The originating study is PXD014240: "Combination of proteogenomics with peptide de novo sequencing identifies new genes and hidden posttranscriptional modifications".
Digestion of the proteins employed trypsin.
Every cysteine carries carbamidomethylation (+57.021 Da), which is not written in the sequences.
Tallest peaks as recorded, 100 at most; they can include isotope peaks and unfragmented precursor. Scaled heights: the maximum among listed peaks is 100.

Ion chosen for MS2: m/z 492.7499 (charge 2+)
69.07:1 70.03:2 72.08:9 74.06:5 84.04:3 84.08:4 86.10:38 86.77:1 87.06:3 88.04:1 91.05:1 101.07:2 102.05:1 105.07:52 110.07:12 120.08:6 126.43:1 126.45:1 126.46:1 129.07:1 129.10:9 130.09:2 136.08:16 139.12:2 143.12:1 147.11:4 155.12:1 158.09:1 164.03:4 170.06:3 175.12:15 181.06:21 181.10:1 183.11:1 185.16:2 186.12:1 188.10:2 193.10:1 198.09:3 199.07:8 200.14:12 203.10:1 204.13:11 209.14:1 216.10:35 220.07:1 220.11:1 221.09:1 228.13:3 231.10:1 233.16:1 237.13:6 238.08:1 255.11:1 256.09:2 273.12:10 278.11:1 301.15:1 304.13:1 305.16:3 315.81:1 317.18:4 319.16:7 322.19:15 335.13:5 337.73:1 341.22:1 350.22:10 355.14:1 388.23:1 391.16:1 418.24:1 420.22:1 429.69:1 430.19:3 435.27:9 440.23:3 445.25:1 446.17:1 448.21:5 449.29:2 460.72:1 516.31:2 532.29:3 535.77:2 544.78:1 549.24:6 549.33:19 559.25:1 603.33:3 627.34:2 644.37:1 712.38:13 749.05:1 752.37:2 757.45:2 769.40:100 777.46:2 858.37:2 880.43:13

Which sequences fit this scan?
SQGYNIFR (99%)

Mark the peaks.
84.04 immonium Q-NH3 | 86.10 immonium L/I | 87.06 immonium N | 101.07 immonium Q | 120.08 immonium F | 136.08 immonium Y | 158.09 y1-NH3 | 175.12 y1 | 188.10 a2 | 193.10 GY-CO internal | 198.09 b2-H2O | 199.07 b2-NH3 | 200.14 NI-CO internal | 216.10 b2 | 221.09 GY internal | 228.13 NI internal | 255.11 b3-H2O | 256.09 b3-NH3 | 273.12 b3 | 278.11 YN internal | 305.16 y2-NH3 | 322.19 y2 | 335.13 GYN internal | 418.24 y3-NH3 | 435.27 y3 | 532.29 y4-NH3 | 712.38 y5 | 752.37 y6-NH3 | 769.40 y6 | 880.43 y7-NH3